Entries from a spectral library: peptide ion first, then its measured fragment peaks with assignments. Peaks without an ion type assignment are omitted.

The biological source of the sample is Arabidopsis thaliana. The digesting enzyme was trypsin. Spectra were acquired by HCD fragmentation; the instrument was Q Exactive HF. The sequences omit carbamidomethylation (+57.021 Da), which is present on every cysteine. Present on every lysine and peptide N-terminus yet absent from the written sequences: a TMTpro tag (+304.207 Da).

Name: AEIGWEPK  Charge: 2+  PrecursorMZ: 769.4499
1162.645=0.015 [y7]; 1033.601=0.025 [y6];
990.521=0.256 [b6]; 962.526=0.040 [a6];
920.515=0.103 [y5]; 861.478=0.146 [b5];
833.483=0.149 [a5]; 677.415=0.111 [y3];
675.400=0.242 [b4]; 659.405=0.109 [y3-H2O];
618.378=0.199 [b3]; 590.384=0.058 [a3];
548.373=1.000 [y2]; 505.294=0.453 [b2];
477.300=0.078 [a2]; 451.320=0.232 [y1];
376.252=0.233 [b1]; 348.257=0.083 [a1];
305.214=0.257 [whole tag]; 244.109=0.022 [int. GW];
159.092=0.042 [imm. W]; 102.056=0.017 [imm. E]
How sure: 0.99